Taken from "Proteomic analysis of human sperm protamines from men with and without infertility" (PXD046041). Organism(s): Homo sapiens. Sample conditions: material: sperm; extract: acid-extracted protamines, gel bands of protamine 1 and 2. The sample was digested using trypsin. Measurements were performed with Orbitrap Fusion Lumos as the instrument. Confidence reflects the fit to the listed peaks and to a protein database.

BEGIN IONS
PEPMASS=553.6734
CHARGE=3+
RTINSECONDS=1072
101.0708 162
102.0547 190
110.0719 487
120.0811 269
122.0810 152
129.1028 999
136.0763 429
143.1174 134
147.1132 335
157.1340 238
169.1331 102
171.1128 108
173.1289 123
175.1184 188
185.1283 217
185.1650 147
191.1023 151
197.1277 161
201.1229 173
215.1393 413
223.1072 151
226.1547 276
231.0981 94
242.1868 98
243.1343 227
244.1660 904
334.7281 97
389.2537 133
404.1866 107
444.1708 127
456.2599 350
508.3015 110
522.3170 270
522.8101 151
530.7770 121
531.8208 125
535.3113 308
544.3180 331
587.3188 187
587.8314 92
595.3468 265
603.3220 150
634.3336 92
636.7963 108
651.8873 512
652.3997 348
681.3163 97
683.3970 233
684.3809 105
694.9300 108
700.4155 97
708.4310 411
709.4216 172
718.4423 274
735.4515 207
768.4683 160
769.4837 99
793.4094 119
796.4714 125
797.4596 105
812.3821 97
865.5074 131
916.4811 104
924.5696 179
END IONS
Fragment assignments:
147.1132  y1 +K
244.1660  y2 +P
735.4515  y6
456.2599  b4
683.3970  b6 +LN
796.4714  b7 +L
924.5696  b8 +K
595.3468  b10²⁺ +HQ
651.8873  b11²⁺ +I
708.4310  b12²⁺ +L
129.1028  y1-H2O
226.1547  y2-H2O
522.3170  b9-H2O²⁺
522.8101  b9-NH3²⁺
101.0708  Q immonium
110.0719  H immonium
Proposed peptide: RALDLNLKHQILPK (confident)
Modified residues: none
Chemical formula: C75H131N23O19
Calculated monoisotopic mass: 1657.9992 Da
Bond coverage: 8 of 13
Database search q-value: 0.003
Protein match: Cytochrome b-c1 complex subunit 7 (UQCRB, P14927)
Position in protein: 65-78
Protein's organism: Homo sapiens